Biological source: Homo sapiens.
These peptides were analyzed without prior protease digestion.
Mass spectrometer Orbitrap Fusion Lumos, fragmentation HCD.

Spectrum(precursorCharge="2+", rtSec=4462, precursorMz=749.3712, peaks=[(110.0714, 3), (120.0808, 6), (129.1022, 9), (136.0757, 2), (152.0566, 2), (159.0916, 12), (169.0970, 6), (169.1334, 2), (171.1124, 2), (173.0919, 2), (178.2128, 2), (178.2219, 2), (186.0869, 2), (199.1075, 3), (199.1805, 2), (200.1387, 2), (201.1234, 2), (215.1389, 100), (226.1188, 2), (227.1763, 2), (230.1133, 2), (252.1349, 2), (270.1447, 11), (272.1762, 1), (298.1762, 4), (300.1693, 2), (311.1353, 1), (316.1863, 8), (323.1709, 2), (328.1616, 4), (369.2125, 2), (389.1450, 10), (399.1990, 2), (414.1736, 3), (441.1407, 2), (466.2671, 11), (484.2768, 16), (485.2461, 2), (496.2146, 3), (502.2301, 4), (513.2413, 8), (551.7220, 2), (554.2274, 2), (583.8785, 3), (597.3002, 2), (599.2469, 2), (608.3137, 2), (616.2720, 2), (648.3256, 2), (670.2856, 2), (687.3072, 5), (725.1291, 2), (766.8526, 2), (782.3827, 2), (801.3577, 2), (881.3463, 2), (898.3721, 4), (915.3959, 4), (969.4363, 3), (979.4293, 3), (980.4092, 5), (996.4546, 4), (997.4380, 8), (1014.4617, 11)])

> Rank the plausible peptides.
SDWLNANNVPATPV
Certainty: 0.99

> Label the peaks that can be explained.
  159.0916 imm(W)
  169.0970 int PA
  171.1124 int TP-CO
  173.0919 int AT
  186.0869 int NA
  199.1075 int TP
  215.1389 y2
  252.1349 int PAT-H2O
  270.1447 int PAT
  272.1762 int WL-CO
  298.1762 y3-H2O
  300.1693 int WL
  316.1863 y3
  328.1616 int NNV
  369.2125 y4-H2O
  389.1450 b3
  399.1990 int ANNV
  414.1736 int NANN
  466.2671 y5-H2O
  484.2768 y5
  502.2301 b4
  599.2469 b5-NH3
  616.2720 b5
  670.2856 b6-NH3
  687.3072 b6
  801.3577 b7
  898.3721 b8-NH3
  915.3959 b8
  996.4546 b9-H2O
  997.4380 b9-NH3
  1014.4617 b9

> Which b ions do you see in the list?
b3, b4, b5, b6, b7, b8 and b9.

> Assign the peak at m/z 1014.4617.
The peak at m/z 1014.4617 is assigned to b9, which represents the first 9 residues (SDWLNANNV), charge 1+.

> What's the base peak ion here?
The signal at m/z 215.1389 is annotated y2: the last 2 residues (PV), charge 1+.

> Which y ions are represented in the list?
y2, y3 and y5.